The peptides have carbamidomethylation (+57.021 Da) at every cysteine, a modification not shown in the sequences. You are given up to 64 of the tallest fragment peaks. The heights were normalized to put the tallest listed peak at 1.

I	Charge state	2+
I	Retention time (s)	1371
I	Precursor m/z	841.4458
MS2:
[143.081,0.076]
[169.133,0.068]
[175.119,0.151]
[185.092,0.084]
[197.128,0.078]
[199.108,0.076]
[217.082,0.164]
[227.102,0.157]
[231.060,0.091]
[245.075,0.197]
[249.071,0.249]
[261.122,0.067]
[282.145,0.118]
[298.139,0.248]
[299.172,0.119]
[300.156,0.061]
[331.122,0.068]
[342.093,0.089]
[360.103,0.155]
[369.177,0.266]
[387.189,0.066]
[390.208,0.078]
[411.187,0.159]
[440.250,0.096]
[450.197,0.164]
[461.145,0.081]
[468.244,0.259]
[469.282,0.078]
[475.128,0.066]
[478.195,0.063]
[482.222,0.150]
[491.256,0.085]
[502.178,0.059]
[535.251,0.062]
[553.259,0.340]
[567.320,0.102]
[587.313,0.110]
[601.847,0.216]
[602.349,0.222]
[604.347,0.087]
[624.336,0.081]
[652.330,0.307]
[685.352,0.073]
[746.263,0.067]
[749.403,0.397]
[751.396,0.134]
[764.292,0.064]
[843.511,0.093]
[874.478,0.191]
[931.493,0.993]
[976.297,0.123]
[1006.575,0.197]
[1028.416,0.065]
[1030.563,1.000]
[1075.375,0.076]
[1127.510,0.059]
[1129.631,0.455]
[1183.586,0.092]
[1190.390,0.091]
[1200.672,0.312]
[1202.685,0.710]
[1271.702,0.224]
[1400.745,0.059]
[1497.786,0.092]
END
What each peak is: 175.119 [y1] | 390.208 [y3] | 491.256 [y4] | 874.478 [y8] | 931.493 [y9] | 1030.563 [y10] | 1129.631 [y11] | 1200.672 [y12] | 1271.702 [y13] | 1400.745 [y14] | 1497.786 [y15] | 749.403 [y15^2] | 185.092 [b2] | 282.145 [b3] | 411.187 [b4] | 482.222 [b5] | 553.259 [b6] | 652.330 [b7] | 751.396 [b8] | 587.313 [y5-17] | 535.251 [b6-18] | 624.336 [a7] | 143.081 [int(AA)] | 199.108 [int(PE-28)] | 227.102 [int(PE)] | 298.139 [int(PEA)] | 369.177 [int(PEAA)] | 468.244 [int(PEAAV)]
Match: PSPEAAVVGGNVLTSQR [0.99]
PTMs: none; Theoretical neutral mass: 1680.8795 Da; Mass error: -1.5 ppm; Neutral mass: 1680.877 Da; Order not shown by the fragments: P1-S2, G10-L13, S15-Q16

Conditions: The sample originates from Homo sapiens. Sample conditions: run type: fraction series; strain: Jurkat; material: cell lysate; extract: ubiquitinated peptides (COFRADIC enrichment); method: Q Exactive. The spectra were recorded with HCD fragmentation.